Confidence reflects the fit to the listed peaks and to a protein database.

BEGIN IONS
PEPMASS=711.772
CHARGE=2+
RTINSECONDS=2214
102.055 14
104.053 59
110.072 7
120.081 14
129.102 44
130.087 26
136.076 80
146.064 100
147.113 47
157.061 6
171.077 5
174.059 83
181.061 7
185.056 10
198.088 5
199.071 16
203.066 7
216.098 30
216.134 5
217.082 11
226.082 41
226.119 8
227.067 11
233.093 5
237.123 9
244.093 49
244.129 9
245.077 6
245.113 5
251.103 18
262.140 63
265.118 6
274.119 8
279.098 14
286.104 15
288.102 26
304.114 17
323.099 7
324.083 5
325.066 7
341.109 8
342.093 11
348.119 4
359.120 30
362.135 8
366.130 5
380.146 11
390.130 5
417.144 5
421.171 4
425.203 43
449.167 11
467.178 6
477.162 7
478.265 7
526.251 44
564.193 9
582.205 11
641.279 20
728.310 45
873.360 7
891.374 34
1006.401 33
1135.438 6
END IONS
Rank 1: (+42.01)-MNEDYSDTYDK (0.99)
Modified residues: acetylation on the N-terminus; Calculated mass: 1421.5293 Da; Intensity explained: 88%; Bonds covered: 10 of 10; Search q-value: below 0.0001; Source protein: Chloride intracellular channel protein (Clic5, A0A668KLB7); Species: Mus musculus; Order taken from the database: none
Fragment ions:
147.113 y1
262.140 y2
425.203 y3
526.251 y4
641.279 y5
728.310 y6
891.374 y7
1006.401 y8
1135.438 y9
174.059 b1
288.102 b2
417.144 b3
129.102 y1-H2O
130.087 y1-NH3
244.129 y2-H2O
245.113 y2-NH3
873.360 y7-H2O
146.064 a1
185.056 internal SD-H2O
199.071 internal DT-H2O
203.066 internal SD
216.098 internal NE-CO
217.082 internal DT
226.082 internal NE-H2O
227.067 internal ED-H2O
233.093 internal YS-H2O
237.123 internal TY-CO
244.093 internal NE
245.077 internal ED
251.103 internal YS
265.118 internal TY
279.098 internal DY
286.104 internal SDT-H2O
304.114 internal SDT
341.109 internal NED-H2O
348.119 internal DYS-H2O
359.120 internal NED
362.135 internal DTY-H2O
366.130 internal DYS
380.146 internal DTY
467.178 internal YSDT
102.055 immonium E
104.053 immonium M
136.076 immonium Y

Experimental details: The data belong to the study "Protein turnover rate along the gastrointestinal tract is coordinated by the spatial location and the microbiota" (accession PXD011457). The sample derives from Mus musculus. Recorded for this sample: fraction: SAX fraction pH 3. For digestion, trypsin was used. For these spectra the fragmentation method was HCD.